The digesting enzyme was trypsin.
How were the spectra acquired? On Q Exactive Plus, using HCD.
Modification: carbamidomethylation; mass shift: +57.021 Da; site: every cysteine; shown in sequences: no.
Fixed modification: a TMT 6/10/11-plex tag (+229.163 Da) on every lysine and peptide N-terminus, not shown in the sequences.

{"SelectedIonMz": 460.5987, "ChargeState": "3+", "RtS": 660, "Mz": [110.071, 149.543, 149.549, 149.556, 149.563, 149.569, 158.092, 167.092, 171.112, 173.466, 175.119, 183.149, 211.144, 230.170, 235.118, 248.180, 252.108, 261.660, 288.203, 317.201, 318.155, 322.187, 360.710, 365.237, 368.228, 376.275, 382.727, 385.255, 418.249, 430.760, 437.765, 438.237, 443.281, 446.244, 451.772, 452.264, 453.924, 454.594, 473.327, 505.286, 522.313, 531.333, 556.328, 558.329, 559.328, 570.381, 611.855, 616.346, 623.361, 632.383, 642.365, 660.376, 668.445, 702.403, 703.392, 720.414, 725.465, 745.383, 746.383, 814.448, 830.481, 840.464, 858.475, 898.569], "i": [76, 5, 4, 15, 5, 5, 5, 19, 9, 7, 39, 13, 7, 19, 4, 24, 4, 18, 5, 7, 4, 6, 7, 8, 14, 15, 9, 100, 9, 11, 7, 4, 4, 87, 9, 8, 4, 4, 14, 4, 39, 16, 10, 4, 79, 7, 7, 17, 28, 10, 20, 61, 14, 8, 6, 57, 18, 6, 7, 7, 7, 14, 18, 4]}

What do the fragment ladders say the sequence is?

The precursor is at m/z 460.5987, its charge is 3+, and its neutral mass is 1378.774 Da.

Reading the y ions from the C-terminus, with water plus a proton (19.018) as the start:
y1 175.119: +156.101 = R
y2 288.203: +113.084 = L/I
y3 385.255: +97.052 = P
y4 522.313: +137.058 = H
y5 623.361: +101.048 = T
y6 720.414: +97.053 = P
Remaining mass between the last y ion and MH+: 659.37 = a gap of unknown composition

b ladder, starting at 1.007 for a proton, read from the N-terminus:
b1 317.201: +316.194 = S with the terminal +229.16
b2 446.244: +129.043 = E
b3 559.328: +113.084 = L/I
b4 660.376: +101.048 = T
b6 858.475: +198.099 = a gap consistent with P + T

The peptide in the match is SELTPTHPIR, at 1378.777 Da by calculation. Caveat: nothing in these steps tells L from I.

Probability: 99%
Fragment matches: y1 at 175.119 | y2 at 288.203 | y3 at 385.255 | y4 at 522.313 | y4^2+ at 261.660 | y5 at 623.361 | y6 at 720.414 | y6^2+ at 360.710 | b1 at 317.201 | b2 at 446.244 | b3 at 559.328 | b4 at 660.376 | b6 at 858.475 | y1-NH3 at 158.092 | y3-NH3 at 368.228 | y4-NH3 at 505.286 | y6-H2O at 702.403 | y6-NH3 at 703.392 | b4-H2O at 642.365 | b6-H2O at 840.464 | a2 at 418.249 | a3 at 531.333 | a4 at 632.383 | a6 at 830.481 | precursor-H2O^3+ at 454.594 | int(PI-CO) at 183.149 | int(PI) at 211.144 | int(HP) at 235.118 | imm. H at 110.071 | whole tag at 230.170